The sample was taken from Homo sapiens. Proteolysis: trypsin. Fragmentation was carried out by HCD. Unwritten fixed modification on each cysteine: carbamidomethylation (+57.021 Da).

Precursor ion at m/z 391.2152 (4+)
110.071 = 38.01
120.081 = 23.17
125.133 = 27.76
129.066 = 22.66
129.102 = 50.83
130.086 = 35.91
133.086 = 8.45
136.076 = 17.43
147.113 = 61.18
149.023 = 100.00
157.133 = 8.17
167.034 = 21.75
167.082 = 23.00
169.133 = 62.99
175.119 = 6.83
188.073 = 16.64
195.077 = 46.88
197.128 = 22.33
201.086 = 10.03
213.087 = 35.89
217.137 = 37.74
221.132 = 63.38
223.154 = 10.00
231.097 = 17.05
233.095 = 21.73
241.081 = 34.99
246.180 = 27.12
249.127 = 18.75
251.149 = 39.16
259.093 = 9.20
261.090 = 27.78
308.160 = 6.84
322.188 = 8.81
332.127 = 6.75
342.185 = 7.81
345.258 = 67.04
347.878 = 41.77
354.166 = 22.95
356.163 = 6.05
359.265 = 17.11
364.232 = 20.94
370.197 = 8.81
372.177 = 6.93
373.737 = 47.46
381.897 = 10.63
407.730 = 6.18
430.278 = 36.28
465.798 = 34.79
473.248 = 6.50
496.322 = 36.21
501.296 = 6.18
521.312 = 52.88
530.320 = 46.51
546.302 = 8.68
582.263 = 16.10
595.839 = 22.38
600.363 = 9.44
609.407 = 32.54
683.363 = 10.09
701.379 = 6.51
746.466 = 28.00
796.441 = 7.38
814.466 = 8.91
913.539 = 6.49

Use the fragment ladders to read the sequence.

From precursor m/z 391.2152 and charge 4+, the neutral mass comes to 1560.832 Da.

Reading the y ions from the C-terminus, with water plus a proton (19.018) as the start:
y1 147.113: +128.095 = K
y2 246.180: +99.067 = V
y3 359.265: +113.085 = L/I
y4 496.322: +137.057 = H
y5 609.407: +113.085 = L/I
y6 746.466: +137.059 = H
Going from the last y ion to the whole peptide (MH+): 815.37 = a gap, left open

b series, read from the N-terminus, starting from a proton (1.007):
b2 259.093: +258.086 = a gap consistent with E + E
b3 372.177: +113.084 = L/I

Between the cleavages of b 372.177 and y 746.466, by the precursor mass: 444.20 = a gap, left open

These steps get as far as (258.086 Da)L(444.20 Da)HLHLVK, leaving the gaps open. Each L may be isoleucine.

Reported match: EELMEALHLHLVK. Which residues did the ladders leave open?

- EE: calculated 258.085, observed 258.086
- MEAL: calculated 444.204, observed 444.20
Calculated mass 1560.833 Da; observed 1560.832 Da.

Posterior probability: 99%
Fragment assignments: 147.11 (y1 +K); 246.18 (y2 +V); 359.27 (y3 +L); 496.32 (y4 +H); 609.41 (y5 +L); 746.47 (y6 +H); 373.74 (y6²⁺); 430.28 (y7²⁺ +L); 465.80 (y8²⁺ +A); 530.32 (y9²⁺ +E); 595.84 (y10²⁺ +M); 259.09 (b2 +EE); 372.18 (b3 +L); 129.10 (y1-H2O); 130.09 (y1-NH3); 521.31 (y9-H2O²⁺); 241.08 (b2-H2O); 354.17 (b3-H2O); 231.10 (a2); 322.19 (int ALH); 332.13 (int MEA); 364.23 (int LHL); 501.30 (int LHLH); 110.07 (imm H)